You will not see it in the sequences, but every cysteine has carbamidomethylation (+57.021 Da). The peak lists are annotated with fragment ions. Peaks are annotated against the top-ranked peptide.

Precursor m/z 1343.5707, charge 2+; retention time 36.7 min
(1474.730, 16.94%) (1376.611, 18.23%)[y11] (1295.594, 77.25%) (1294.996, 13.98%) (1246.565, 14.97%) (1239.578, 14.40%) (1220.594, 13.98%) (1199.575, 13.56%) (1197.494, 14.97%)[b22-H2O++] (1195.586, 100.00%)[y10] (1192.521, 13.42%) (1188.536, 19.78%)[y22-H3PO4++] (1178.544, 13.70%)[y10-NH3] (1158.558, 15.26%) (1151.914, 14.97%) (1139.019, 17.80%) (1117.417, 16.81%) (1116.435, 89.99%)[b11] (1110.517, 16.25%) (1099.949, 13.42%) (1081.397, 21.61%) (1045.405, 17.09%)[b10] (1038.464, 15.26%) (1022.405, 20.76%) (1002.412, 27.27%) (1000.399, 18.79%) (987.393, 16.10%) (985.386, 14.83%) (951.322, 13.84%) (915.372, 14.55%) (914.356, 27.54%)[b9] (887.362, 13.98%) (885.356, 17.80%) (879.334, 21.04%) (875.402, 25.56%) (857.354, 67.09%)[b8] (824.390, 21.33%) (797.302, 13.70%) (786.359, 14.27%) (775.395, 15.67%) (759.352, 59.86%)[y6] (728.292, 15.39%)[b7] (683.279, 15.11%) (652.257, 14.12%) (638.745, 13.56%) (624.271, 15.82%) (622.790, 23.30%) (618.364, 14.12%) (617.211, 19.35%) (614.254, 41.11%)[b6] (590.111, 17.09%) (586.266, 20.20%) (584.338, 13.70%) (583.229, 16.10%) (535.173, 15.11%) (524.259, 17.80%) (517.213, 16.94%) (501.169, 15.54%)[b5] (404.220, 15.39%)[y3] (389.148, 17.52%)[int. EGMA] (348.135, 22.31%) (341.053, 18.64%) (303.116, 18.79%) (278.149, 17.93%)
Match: DPAGCLNEGMAPPT(+79.97)PPKNPEEEQK [confident, 99%]
Mods: phosphorylation on T14 | Formula: C109H173N30O43PS2 | Calculated mass: 2685.1452 Da | Mass error: -6.8 ppm | Backbone bonds with an ion: 11 of 23 | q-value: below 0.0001 | Taxon: Homo sapiens

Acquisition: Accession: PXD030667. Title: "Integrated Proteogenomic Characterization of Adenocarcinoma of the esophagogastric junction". Sample origin: Homo sapiens. Proteolytic enzyme: trypsin. The instrument was autoflex.